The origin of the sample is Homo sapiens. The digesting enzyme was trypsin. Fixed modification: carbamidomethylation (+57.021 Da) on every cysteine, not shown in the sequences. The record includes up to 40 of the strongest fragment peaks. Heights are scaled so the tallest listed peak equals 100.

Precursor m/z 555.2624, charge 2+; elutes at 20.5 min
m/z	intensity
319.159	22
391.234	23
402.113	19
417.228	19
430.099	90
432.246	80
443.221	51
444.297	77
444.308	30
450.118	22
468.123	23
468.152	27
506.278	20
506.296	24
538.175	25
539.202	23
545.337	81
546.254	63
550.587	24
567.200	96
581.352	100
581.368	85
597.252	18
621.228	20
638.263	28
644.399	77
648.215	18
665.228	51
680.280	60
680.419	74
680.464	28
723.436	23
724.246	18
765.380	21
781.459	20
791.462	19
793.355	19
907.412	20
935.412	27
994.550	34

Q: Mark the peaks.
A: 402.113 is a3, 430.099 is b3, 444.297 is y4, 506.278 is parent-H3PO4++, 546.254 is parent-H2O++, 581.352 is y5, 648.215 is b5-H2O, 680.419 is y6, 791.462 is y7-H2O, 907.412 is a8, 935.412 is b8

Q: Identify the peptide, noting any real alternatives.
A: GY[Phospho]EVHGIVR (prob. 99%)

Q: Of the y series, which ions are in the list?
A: y4, y5 and y6.

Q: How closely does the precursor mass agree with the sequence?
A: The mass error is +3.2 ppm, as the calculated m/z is 555.2606.

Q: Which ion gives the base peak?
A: m/z 581.352 is labelled y5, which refers to the last 5 residues (HGIVR), charge 1+.